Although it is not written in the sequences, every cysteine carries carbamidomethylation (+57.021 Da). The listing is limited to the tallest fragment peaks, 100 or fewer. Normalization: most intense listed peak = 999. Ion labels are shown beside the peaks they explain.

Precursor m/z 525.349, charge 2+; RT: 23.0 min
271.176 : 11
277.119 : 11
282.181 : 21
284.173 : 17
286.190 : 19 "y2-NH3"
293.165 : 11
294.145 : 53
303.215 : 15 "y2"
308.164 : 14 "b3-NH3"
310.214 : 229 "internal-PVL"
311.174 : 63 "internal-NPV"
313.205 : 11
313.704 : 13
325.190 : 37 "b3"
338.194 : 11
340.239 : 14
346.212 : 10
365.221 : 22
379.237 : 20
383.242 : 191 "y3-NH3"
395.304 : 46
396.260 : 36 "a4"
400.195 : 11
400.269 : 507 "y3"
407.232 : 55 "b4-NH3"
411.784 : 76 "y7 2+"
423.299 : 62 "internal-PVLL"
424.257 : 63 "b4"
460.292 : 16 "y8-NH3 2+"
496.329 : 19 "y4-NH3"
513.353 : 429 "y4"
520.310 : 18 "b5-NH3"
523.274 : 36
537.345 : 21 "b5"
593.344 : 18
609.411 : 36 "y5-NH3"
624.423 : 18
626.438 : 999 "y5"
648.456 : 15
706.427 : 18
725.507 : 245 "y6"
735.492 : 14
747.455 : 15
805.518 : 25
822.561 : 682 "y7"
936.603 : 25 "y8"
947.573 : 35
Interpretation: INPVLLPKR
ID confidence: 99%
Molecular formula: C49H88N14O11
Theoretical neutral mass: 1048.6757 Da
Bond coverage: 7 of 8
Residues whose order the peaks leave open: K8-R9

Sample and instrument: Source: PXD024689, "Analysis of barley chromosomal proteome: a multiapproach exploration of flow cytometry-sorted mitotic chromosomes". Sample: Hordeum vulgare. Conditions of this sample: strain: Morex. Proteins were proteolysed with trypsin. Mass spectrometer: maXis.